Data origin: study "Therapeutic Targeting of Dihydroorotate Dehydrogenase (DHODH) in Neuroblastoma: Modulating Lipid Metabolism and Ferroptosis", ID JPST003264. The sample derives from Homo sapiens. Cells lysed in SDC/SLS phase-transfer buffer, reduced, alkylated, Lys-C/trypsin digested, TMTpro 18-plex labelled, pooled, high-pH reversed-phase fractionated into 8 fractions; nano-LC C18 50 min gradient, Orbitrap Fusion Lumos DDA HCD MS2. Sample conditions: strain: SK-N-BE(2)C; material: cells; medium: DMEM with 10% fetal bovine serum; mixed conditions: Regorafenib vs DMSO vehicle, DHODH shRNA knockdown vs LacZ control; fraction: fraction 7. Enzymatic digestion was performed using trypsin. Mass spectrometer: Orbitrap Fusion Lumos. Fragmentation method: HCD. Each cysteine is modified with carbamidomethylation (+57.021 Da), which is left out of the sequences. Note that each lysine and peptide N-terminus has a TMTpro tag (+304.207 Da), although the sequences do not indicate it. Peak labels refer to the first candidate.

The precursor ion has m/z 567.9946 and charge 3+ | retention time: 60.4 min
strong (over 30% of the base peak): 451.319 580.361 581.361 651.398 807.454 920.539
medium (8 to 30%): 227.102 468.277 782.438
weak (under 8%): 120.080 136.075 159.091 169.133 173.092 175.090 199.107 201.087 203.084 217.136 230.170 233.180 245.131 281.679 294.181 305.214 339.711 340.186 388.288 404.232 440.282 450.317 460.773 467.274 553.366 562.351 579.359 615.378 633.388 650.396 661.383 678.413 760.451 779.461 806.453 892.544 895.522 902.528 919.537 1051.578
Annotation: 451.319 -> y1, 580.361 -> y2, 651.398 -> y3, 782.438 -> y4, 895.522 -> y5, 468.277 -> b1, 581.361 -> b2, 678.413 -> b3, 807.454 -> b4, 920.539 -> b5, 1051.578 -> b6, 562.351 -> y2-H2O, 281.679 -> y2-H2O^2, 633.388 -> y3-H2O, 902.528 -> b5-H2O, 440.282 -> a1, 553.366 -> a2, 779.461 -> a4, 892.544 -> a5, 173.092 -> int AE-CO, 175.090 -> int MA-CO, 199.107 -> int PE-CO, 201.087 -> int AE, 203.084 -> int MA, 217.136 -> int LM-CO, 227.102 -> int PE, 245.131 -> int LM, 340.186 -> int LPE, 136.075 -> Y immonium, 305.214 -> intact tag
Suggested sequence: YLPELMAEK
Reliability: 0.99
PTMs: only the fixed ones | Chemical formula: C66[13C]14H130N12[15N]4O21S | Calculated monoisotopic mass: 1700.9668 Da | Share of listed intensity explained: 90% | Backbone bonds with an ion: 8 of 8 | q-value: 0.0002 | Neutral mass: 1700.962 Da